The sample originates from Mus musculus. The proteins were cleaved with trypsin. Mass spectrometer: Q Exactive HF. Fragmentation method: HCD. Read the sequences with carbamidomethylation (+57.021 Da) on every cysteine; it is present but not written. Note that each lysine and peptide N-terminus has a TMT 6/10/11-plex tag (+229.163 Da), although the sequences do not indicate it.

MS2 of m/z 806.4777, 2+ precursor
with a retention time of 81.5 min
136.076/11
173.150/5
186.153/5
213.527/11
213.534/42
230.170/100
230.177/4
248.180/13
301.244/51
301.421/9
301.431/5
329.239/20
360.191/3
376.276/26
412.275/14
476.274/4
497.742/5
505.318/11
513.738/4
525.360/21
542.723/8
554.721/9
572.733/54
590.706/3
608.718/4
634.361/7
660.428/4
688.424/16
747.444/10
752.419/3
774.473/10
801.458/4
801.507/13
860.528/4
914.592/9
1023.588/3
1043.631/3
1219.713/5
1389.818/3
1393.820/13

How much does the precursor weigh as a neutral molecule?
1610.941 Da. Working: subtract the proton mass 1.00728 from the m/z, then multiply by 2.

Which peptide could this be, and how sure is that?
VM[+15.9949]LYLLEEK (high, 99%)

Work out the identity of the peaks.
* 136.076 = imm. Y
* 230.170 = tag ion
* 301.244 = a1
* 329.239 = b1
* 376.276 = y1
* 412.275 = b2-CH4SO
* 476.274 = b2
* 505.318 = y2
* 525.360 = b3-CH4SO
* 634.361 = y3
* 688.424 = b4-CH4SO
* 747.444 = y4
* 752.419 = b4
* 774.473 = precursor-CH4SO++
* 801.507 = b5-CH4SO
* 860.528 = y5
* 914.592 = b6-CH4SO
* 1023.588 = y6
* 1043.631 = b7-CH4SO
* 1219.713 = y8-CH4SO

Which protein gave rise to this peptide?
Huntingtin-associated protein 1 (Hap1, O35668), residues 148 to 156.

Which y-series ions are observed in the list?
y1, y2, y3, y4, y5 and y6.

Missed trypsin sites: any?
No site was missed.